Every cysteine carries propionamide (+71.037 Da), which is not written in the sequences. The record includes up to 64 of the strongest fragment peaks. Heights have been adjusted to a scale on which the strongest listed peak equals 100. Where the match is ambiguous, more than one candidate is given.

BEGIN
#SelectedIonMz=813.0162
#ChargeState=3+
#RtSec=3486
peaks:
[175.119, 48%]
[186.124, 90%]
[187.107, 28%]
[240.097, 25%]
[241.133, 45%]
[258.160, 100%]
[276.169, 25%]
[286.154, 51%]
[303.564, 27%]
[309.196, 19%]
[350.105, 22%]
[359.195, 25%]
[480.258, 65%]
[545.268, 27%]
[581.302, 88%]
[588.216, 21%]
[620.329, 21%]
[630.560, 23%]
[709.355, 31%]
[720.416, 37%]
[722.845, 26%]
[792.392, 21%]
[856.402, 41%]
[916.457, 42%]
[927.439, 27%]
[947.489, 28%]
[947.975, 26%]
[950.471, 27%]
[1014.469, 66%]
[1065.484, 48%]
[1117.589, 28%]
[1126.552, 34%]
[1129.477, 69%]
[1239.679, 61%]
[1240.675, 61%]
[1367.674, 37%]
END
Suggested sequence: WVSTAVESM(ox)DWDSAM(ox)QTGFTR (0.99)
Modified residues: oxidation on M9 and oxidation on M15 | Formula: C104H153N27O37S2 | Backbone bonds with an ion: 11 of 20 | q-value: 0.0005 | Precursor neutral mass: 2436.027 Da | Order not shown by the fragments: W1-V2, S3-A5, V6-W11, G18-F19
Identified fragments: 175.12 -> y1, 187.11 -> int(VS), 258.16 -> a2, 276.17 -> y2, 286.15 -> b2, 350.11 -> int(SM(ox)D), 359.20 -> int(VSTA), 480.26 -> y4, 545.27 -> b5, 581.30 -> y5, 709.36 -> y6, 856.40 -> y7, 927.44 -> y8, 950.47 -> y9-CH4SO, 1014.47 -> y9, 1129.48 -> y10

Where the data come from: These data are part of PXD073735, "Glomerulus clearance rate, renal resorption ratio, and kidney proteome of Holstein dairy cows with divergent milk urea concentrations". Organism: Bos taurus. Sample details: strain: German Holstein; material: kidney cortex and medulla; medium: total mixed ration, 15% crude protein. The digest was prepared with trypsin. The mass spectrometer used for acquisition was Q Exactive HF.